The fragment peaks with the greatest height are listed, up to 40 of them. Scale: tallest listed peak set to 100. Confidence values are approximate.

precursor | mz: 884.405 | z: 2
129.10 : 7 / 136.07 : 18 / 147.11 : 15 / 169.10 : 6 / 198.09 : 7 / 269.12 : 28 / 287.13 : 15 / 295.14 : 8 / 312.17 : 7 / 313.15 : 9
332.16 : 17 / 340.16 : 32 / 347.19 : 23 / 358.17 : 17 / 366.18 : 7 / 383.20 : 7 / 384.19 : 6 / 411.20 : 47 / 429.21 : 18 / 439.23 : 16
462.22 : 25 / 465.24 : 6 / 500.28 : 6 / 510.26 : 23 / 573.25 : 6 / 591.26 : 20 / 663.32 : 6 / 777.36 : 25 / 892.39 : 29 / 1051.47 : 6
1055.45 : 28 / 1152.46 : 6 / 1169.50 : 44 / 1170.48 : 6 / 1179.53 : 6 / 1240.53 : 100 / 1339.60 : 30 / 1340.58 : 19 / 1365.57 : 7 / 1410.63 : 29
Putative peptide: AAGGTAVANYDSVEDGE(me)K (probable)
Modified residues: methylation on E17
Formula: C73H114N20O31
Calculated monoisotopic mass: 1766.7959 Da
Share of listed intensity explained: 76%
Cleavages seen: 11 of 17
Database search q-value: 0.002
Protein match: Peroxisomal multifunctional enzyme A (mfeA, Q9NKW1)
Fragment assignments:
129.10 → y1-H2O
136.07 → immonium Y
147.11 → y1
287.13 → internal AGGT
340.16 → b5-H2O
347.19 → y3
358.17 → b5
411.20 → b6-H2O
429.21 → b6
462.22 → y4
510.26 → b7-H2O
573.25 → y5-H2O
591.26 → y5
777.36 → y7
892.39 → y8
1055.45 → y9
1152.46 → y10-NH3
1169.50 → y10
1240.53 → y11
1339.60 → y12
1410.63 → y13

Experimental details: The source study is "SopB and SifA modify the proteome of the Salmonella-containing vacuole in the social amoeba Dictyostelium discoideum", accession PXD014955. Organisms in this study: Dictyostelium discoideum and Salmonella enterica subsp. enterica serovar Typhimurium str. 14028S. Sample details: fraction: gel slice 6. Protease for the digest: trypsin. The mass spectrometer used was Q Exactive, with HCD as the fragmentation method.